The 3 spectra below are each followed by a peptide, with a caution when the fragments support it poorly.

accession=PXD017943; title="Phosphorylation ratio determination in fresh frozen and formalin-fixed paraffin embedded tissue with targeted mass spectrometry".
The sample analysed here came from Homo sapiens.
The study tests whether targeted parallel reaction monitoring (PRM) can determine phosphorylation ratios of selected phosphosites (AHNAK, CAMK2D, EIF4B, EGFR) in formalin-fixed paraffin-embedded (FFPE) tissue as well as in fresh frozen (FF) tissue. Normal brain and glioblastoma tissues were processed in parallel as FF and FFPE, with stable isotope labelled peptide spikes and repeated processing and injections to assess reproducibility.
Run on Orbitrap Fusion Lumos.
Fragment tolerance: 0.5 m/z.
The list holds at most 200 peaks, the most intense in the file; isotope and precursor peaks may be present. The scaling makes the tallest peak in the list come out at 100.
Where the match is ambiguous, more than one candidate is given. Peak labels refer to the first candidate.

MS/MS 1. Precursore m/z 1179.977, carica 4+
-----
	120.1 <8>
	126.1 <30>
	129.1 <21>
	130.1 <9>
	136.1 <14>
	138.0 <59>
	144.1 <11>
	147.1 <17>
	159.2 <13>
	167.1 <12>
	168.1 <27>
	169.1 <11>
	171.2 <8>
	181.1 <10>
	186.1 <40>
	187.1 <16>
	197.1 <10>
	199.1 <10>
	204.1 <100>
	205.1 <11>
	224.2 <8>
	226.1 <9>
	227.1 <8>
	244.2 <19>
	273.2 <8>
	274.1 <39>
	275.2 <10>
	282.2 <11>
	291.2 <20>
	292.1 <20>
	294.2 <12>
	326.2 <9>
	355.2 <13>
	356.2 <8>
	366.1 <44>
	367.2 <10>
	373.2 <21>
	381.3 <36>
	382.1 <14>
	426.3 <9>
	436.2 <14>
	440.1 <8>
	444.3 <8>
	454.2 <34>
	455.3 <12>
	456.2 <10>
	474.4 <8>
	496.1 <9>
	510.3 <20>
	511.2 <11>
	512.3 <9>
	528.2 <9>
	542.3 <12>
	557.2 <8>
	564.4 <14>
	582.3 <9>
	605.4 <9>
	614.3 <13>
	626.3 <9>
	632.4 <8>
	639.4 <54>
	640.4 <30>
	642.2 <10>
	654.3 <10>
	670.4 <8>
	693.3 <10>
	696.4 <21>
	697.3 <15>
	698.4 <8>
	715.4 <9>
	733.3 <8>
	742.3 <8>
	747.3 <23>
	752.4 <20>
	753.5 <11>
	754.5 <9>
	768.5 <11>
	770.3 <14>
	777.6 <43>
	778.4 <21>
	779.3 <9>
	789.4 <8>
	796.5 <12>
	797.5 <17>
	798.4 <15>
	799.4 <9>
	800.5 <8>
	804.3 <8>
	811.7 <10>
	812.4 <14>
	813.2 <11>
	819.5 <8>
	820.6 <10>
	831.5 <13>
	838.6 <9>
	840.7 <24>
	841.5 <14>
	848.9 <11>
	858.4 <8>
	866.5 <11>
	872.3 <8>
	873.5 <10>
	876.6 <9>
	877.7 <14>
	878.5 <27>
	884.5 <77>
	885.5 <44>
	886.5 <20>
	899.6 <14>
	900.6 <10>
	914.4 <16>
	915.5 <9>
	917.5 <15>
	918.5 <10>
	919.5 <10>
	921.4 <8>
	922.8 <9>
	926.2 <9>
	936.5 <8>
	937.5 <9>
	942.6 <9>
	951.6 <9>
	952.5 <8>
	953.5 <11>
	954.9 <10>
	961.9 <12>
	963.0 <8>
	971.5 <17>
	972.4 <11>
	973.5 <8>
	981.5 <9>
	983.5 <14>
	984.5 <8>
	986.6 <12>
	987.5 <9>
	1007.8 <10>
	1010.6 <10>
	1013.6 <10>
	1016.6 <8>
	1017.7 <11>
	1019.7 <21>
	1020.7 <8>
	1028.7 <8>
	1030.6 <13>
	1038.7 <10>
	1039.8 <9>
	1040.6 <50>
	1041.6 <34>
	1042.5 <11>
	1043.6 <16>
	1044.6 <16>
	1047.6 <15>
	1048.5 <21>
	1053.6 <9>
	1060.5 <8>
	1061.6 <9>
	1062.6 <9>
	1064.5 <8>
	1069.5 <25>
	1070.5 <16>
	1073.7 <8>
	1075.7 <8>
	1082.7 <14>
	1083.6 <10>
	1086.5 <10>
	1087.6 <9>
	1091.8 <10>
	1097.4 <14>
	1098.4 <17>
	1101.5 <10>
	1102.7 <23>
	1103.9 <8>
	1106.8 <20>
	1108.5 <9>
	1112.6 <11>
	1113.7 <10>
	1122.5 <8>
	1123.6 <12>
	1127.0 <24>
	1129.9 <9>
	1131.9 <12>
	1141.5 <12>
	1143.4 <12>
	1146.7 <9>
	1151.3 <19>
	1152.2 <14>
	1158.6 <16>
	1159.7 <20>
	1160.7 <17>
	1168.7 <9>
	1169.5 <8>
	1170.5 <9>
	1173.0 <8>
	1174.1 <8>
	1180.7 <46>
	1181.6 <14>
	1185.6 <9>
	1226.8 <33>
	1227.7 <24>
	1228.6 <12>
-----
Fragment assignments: nothing assigned
Proposed peptides: none found

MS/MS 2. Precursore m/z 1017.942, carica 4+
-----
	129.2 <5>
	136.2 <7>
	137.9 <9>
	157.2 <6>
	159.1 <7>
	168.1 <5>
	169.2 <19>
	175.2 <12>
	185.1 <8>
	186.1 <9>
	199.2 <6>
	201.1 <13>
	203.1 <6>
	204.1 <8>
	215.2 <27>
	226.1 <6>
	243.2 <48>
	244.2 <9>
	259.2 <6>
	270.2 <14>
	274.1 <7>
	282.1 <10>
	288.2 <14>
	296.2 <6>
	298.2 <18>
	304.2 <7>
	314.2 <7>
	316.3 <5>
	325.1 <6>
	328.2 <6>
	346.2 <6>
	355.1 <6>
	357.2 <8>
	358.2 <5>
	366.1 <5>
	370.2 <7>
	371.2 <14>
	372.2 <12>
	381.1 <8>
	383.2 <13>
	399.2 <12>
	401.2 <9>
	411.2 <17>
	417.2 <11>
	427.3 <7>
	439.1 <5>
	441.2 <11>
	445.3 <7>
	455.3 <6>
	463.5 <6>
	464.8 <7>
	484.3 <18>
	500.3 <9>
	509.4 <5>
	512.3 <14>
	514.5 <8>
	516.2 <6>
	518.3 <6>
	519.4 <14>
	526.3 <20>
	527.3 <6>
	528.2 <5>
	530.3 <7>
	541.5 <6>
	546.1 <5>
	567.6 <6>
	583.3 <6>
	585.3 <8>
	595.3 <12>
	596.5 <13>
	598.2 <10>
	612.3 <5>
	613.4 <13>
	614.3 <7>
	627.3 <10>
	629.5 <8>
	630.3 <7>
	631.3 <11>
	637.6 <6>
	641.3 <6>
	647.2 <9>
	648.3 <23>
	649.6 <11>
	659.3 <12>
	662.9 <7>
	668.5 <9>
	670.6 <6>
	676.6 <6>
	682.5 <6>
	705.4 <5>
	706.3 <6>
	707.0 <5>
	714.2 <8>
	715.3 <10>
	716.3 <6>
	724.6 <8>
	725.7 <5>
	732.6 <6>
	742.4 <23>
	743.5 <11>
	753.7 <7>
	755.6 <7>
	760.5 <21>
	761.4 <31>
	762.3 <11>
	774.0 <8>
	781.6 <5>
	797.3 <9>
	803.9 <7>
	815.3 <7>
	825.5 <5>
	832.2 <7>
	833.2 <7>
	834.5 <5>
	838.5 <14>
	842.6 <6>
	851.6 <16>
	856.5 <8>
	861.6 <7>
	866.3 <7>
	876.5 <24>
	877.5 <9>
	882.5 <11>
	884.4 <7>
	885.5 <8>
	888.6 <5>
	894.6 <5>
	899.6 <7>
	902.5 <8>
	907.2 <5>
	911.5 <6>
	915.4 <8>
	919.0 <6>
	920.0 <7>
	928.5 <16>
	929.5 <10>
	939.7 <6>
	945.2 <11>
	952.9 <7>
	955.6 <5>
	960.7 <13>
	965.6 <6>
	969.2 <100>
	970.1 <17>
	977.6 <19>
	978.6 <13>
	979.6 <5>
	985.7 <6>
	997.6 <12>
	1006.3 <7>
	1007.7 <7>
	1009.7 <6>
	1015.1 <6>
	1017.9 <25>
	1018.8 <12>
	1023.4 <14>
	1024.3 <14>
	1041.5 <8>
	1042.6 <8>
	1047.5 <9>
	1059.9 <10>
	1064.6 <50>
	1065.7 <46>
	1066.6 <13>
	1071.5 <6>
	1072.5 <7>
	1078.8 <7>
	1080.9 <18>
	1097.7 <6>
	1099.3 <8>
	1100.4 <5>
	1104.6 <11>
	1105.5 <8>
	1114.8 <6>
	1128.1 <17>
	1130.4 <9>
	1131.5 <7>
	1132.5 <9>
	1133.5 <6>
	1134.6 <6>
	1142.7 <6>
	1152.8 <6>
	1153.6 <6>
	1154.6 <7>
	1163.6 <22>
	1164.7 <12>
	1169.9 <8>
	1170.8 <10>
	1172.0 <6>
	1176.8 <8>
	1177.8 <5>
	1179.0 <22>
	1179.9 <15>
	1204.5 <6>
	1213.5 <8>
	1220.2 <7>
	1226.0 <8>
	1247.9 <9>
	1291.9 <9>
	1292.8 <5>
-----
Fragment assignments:
- y1 +R, 175.2
- y2 +E, 304.2
- y4 +NT, 519.4
- y5 +E, 648.3
- y6 +I, 761.4
- y7 +D, 876.5
- y8 +T, 977.6
- y9 +S, 1064.6
- y10 +V, 1163.6
- y14 2+, 851.6
- b2 +IE, 243.2
- b5 +ESA, 530.3
- b6 +E, 659.3
- b7 +T, 760.5
- b9 +PA, 928.5
- b4-H2O, 441.2
- b5-H2O, 512.3
- b6-H2O, 641.3
- b7-H2O, 742.4
- a2, 215.2
- y5-NH3 or a6, 631.3
- b7-H2O iso1, 743.5
- y6 iso1, 762.3
- y7 iso1, 877.5
- b9 iso1, 929.5
- y8 iso1, 978.6
- y10 iso1, 1164.7
Proposed peptides:
1) IEESAETPALEDSSSS(ph)PVDSQQHSWQVSTDIENTER (toss-up)
2) IEESAETPALEDSS(ph)SSPVDSQQHSWQVSTDIENTER (long shot)
3) IEESAETPALEDS(ph)SSSPVDSQQHSWQVSTDIENTER (long shot)
4) IEESAETPALEDSSS(ph)SPVDSQQHSWQVSTDIENTER (long shot)
These differ only in where the modification sits.

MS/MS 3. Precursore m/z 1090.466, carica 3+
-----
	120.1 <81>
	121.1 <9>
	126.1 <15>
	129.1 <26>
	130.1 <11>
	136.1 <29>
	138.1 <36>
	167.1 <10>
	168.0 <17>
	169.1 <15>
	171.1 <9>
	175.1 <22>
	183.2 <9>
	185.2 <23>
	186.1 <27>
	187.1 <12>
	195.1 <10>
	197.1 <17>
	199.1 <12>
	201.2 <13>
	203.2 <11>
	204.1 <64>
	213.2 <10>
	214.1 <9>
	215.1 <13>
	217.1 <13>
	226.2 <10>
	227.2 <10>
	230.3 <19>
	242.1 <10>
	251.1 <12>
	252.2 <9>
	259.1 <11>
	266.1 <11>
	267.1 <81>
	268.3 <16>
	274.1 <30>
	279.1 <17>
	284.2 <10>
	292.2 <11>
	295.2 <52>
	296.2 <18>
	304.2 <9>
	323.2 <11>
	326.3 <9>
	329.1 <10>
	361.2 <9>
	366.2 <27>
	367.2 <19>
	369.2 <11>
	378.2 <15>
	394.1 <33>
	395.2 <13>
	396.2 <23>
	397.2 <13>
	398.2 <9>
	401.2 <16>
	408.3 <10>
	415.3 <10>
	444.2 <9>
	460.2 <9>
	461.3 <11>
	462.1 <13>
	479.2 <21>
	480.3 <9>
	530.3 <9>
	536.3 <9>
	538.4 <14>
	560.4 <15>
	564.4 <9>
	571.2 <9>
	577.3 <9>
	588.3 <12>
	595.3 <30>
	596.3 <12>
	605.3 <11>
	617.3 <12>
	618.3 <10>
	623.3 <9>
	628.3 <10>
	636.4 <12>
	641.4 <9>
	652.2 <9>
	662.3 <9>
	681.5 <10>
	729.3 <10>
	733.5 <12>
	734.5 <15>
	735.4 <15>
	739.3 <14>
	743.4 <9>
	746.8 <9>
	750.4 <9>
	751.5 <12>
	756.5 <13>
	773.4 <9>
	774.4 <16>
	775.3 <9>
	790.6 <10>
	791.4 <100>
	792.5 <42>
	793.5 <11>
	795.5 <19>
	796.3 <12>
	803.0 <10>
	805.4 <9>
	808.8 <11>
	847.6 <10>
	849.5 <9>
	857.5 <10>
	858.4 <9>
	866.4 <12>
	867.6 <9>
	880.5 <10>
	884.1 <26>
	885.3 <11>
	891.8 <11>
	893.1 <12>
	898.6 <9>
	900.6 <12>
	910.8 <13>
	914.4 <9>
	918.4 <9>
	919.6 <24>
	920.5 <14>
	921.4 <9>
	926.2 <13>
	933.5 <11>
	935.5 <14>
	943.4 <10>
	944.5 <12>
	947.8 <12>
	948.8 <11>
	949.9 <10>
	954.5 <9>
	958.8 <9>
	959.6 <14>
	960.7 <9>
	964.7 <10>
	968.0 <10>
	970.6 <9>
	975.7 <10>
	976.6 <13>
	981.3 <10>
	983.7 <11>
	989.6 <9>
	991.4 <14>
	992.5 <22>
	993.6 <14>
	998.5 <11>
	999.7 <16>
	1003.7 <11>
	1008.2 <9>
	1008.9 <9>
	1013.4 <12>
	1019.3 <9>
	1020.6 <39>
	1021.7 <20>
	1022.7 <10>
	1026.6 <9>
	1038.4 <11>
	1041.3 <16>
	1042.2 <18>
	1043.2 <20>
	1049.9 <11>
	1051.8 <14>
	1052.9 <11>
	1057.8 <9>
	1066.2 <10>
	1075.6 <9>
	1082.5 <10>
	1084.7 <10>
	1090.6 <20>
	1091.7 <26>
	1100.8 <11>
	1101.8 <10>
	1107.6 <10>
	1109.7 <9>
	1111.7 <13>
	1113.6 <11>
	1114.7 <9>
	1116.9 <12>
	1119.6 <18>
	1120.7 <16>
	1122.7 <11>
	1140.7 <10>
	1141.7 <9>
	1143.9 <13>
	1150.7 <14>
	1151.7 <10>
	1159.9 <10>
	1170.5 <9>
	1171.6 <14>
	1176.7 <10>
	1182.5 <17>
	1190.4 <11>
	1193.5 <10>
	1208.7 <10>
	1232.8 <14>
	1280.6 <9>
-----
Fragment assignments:
- y2 +GK, 204.1
- y3 +Y, 367.2
- y5 +GN, 538.4
- y6 +G, 595.3
- y8 +PV, 791.4
- y9 +K, 919.6
- y10 +T, 1020.6
- y11 +V, 1119.6
- y12 +L, 1232.8
- b2 +FF, 295.2
- b3 +T, 396.2
- b6 +TGS, 641.4
- b3-H2O, 378.2
- b5-H2O, 536.3
- b6-H2O, 623.3
- b11-H2O, 1170.5
- a2, 267.1
- y15 2+ or y8-NH3, 774.4
- immonium F, 120.1
- immonium Y, 136.1
- y6 iso1, 596.3
- y8 iso1, 792.5
- y9 iso1, 920.5
- y10 iso1, 1021.7
Proposed peptides:
1) FFTTGSDSESESS(ph)LS(ph)GEELVTKPVGGNYGK (toss-up)
2) FFTTGSDSESES(ph)S(ph)LSGEELVTKPVGGNYGK (long shot)
3) FFTTGSDSESES(ph)SLS(ph)GEELVTKPVGGNYGK (long shot)
These differ only in where the modification sits.